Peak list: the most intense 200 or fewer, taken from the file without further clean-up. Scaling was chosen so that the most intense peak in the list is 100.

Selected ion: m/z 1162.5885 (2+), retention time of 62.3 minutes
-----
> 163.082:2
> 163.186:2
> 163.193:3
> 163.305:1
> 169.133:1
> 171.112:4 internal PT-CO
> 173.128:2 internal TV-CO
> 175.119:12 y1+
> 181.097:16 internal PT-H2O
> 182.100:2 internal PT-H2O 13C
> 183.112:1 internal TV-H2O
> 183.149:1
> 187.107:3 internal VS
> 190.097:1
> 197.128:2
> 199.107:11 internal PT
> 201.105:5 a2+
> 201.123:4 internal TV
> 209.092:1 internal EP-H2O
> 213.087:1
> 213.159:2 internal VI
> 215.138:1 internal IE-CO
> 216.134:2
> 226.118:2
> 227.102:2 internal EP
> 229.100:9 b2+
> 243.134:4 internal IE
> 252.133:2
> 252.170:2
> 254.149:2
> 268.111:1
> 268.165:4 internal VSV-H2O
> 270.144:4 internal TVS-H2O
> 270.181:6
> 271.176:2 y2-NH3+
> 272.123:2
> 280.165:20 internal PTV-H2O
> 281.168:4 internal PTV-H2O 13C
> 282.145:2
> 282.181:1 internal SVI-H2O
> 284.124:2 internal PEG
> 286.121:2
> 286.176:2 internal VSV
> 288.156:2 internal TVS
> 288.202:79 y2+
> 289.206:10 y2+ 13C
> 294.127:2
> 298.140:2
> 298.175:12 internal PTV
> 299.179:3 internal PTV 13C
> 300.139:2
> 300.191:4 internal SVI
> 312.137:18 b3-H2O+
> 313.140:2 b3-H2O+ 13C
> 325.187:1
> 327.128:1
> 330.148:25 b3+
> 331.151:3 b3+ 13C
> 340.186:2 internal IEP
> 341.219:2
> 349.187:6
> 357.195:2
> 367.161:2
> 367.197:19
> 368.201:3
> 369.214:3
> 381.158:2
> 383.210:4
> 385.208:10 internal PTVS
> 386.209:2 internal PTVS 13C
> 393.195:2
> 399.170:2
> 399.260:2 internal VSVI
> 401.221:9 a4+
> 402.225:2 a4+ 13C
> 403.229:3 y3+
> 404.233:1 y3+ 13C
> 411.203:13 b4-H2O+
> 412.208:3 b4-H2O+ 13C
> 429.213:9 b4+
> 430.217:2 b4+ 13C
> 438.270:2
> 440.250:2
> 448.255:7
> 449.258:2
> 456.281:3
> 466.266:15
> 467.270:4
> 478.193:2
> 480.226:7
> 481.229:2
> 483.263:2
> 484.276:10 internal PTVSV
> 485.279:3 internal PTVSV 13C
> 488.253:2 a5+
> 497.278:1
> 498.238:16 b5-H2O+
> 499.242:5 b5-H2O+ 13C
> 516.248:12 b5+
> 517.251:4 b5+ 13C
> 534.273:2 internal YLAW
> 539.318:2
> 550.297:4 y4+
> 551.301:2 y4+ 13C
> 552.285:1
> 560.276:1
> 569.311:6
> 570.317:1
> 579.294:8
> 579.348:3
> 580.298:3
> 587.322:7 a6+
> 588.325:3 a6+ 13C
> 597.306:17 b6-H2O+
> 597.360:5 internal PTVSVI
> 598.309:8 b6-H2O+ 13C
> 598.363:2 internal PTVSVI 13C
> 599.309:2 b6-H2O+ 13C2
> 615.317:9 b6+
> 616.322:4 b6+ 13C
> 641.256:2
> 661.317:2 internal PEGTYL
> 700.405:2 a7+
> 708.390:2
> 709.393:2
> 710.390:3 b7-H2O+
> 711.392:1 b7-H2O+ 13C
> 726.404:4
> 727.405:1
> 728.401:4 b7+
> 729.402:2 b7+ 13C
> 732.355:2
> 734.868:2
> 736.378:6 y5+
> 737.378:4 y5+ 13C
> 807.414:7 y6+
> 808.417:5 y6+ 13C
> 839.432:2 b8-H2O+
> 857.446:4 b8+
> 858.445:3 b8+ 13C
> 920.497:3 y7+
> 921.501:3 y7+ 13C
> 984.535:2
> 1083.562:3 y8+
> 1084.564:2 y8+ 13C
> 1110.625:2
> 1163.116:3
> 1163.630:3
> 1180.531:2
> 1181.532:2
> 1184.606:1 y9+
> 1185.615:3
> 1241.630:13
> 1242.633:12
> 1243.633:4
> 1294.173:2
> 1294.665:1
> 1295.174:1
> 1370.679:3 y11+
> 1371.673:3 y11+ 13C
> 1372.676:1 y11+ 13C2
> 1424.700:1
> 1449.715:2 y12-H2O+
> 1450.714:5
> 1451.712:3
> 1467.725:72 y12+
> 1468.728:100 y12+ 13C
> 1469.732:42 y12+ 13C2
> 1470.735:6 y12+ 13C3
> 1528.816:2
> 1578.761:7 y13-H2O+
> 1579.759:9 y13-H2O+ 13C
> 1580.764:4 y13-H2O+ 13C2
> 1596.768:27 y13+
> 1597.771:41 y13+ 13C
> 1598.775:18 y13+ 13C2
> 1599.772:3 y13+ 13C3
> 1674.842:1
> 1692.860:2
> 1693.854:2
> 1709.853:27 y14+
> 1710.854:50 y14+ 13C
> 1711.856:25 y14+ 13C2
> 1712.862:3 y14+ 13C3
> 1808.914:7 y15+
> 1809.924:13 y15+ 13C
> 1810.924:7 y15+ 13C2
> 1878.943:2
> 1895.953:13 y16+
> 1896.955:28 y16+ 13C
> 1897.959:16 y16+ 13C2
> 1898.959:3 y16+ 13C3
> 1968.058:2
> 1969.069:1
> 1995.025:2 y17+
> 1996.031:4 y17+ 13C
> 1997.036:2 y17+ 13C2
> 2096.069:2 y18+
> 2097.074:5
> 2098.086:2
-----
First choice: MPTVSVIEPEGTYLAWFDIR (prob. 99%)
Elemental formula: C108H162N24O31S
Intensity explained: 80%
Bond coverage: 17 of 19
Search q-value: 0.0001
Organism: Coprothermobacter proteolyticus
Precursor neutral mass: 2323.162 Da
Residues whose order the peaks leave open: M1-P2, E10-G11

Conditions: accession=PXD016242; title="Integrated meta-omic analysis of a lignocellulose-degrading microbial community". Experimental condition: organism: SEM1b microbial consortium (Ruminiclostridium thermocellum, Coprothermobacter proteolyticus, Methanothermobacter thermautotrophicus and others); material: cells from culture; medium: spruce cellulose medium; time: 13 h. The proteins had been digested by trypsin. MS/MS on Q Exactive, fragmentation by HCD.